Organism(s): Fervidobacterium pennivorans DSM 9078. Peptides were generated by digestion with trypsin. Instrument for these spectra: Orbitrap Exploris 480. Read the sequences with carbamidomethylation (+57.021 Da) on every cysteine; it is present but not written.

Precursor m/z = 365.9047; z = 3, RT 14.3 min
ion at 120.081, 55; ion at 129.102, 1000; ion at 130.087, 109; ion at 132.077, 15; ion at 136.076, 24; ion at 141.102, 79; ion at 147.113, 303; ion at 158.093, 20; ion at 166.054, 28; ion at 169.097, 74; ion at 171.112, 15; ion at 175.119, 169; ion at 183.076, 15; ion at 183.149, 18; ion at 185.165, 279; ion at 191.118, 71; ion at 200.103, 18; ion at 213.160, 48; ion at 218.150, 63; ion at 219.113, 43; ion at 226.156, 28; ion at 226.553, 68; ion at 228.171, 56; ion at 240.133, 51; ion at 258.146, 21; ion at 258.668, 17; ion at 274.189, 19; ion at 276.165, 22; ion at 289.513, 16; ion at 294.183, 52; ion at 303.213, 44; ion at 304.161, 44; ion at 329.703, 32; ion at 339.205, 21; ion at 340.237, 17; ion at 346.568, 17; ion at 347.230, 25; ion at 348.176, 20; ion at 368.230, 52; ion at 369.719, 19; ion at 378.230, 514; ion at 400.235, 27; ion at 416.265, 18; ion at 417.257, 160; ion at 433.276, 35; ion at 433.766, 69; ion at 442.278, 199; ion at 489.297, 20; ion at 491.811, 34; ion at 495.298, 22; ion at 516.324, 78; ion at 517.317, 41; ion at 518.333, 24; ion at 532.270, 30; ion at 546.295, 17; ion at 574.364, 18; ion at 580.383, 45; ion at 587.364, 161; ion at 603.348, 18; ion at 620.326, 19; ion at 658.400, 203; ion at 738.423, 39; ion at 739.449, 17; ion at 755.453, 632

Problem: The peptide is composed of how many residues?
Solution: Length: 10 residues.

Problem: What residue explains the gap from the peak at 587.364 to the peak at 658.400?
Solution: The observed gap, 71.036, agrees with the residue mass of alanine (A), 71.037.

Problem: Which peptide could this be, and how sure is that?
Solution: IVKPAAVNKR - 99%

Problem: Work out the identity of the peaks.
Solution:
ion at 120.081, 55 ?; ion at 129.102, 1000 ?; ion at 130.087, 109 ?; ion at 132.077, 15 ?; ion at 136.076, 24 ?; ion at 141.102, 79 internal-PA-CO; ion at 147.113, 303 ?; ion at 158.093, 20 y1-NH3; ion at 166.054, 28 ?; ion at 169.097, 74 internal-PA; ion at 171.112, 15 internal-AV; ion at 175.119, 169 y1; ion at 183.076, 15 ?; ion at 183.149, 18 ?; ion at 185.165, 279 a2; ion at 191.118, 71 ?; ion at 200.103, 18 ?; ion at 213.160, 48 b2; ion at 218.150, 63 ?; ion at 219.113, 43 ?; ion at 226.156, 28 internal-KP; ion at 226.553, 68 ?; ion at 228.171, 56 internal-VK; ion at 240.133, 51 internal-PAA; ion at 258.146, 21 ?; ion at 258.668, 17 y4²⁺; ion at 274.189, 19 ?; ion at 276.165, 22 ?; ion at 289.513, 16 ?; ion at 294.183, 52 y5²⁺; ion at 303.213, 44 y2; ion at 304.161, 44 ?; ion at 329.703, 32 y6²⁺; ion at 339.205, 21 internal-PAAV; ion at 340.237, 17 ?; ion at 346.568, 17 ?; ion at 347.230, 25 ?; ion at 348.176, 20 ?; ion at 368.230, 52 internal-KPAA; ion at 369.719, 19 y7-NH3²⁺; ion at 378.230, 514 y7²⁺; ion at 400.235, 27 y3-NH3; ion at 416.265, 18 ?; ion at 417.257, 160 y3; ion at 433.276, 35 ?; ion at 433.766, 69 y8-NH3²⁺; ion at 442.278, 199 y8²⁺; ion at 489.297, 20 ?; ion at 491.811, 34 y9²⁺; ion at 495.298, 22 ?; ion at 516.324, 78 y4; ion at 517.317, 41 ?; ion at 518.333, 24 ?; ion at 532.270, 30 ?; ion at 546.295, 17 ?; ion at 574.364, 18 ?; ion at 580.383, 45 b6; ion at 587.364, 161 y5; ion at 603.348, 18 ?; ion at 620.326, 19 ?; ion at 658.400, 203 y6; ion at 738.423, 39 y7-NH3; ion at 739.449, 17 ?; ion at 755.453, 632 y7